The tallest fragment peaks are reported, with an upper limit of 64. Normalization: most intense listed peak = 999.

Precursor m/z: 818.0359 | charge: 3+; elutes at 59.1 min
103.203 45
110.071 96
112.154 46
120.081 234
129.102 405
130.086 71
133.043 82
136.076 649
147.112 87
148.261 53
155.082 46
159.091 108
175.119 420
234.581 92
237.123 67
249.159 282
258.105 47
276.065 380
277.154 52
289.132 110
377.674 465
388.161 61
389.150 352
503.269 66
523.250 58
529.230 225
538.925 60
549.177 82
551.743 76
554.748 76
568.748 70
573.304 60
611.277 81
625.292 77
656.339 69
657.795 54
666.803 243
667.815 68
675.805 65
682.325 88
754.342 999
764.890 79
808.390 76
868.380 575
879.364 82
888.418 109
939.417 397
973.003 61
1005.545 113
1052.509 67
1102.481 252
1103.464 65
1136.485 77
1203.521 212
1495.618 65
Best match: C(+57.02)DLC(+57.02)KPGFTGLTYANPQGC(+57.02)HR
Match confidence: 99%
Modified residues: carbamidomethylation on C1, carbamidomethylation on C4 and carbamidomethylation on C19; Chemical formula: C103H158N32O32S3; Precursor error: -1.0 ppm; Backbone bonds with an ion: 12 of 20; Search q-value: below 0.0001; Organism: Homo sapiens; Observed mass: 2451.086 Da
Assigned peaks: 175.12 is y1, 529.23 is y4, 754.34 is y6, 377.67 is y6 2+, 868.38 is y7, 939.42 is y8, 1102.48 is y9, 551.74 is y9 2+, 1203.52 is y10, 888.42 is y16 2+, 276.07 is b2, 389.15 is b3, 549.18 is b4, 1136.49 is b10, 568.75 is b10 2+, 625.29 is b11 2+, 675.81 is b12 2+, 666.80 is b12-H2O 2+, 133.04 is a1, 155.08 is int. PG, 289.13 is int. C(+57.02)K, 573.30 is int. PGFTGL, 110.07 is H immonium, 120.08 is F immonium, 136.08 is Y immonium

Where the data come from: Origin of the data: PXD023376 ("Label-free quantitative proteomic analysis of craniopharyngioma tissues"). Origin (species): Homo sapiens. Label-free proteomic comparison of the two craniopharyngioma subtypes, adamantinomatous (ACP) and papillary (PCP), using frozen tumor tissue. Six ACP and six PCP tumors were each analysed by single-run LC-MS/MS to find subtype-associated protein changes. Sample details: material: tumor tissue; clinical group: adamantinomatous craniopharyngioma. The proteins were cleaved with trypsin. The spectra come from Q Exactive Plus, and fragmentation was by HCD.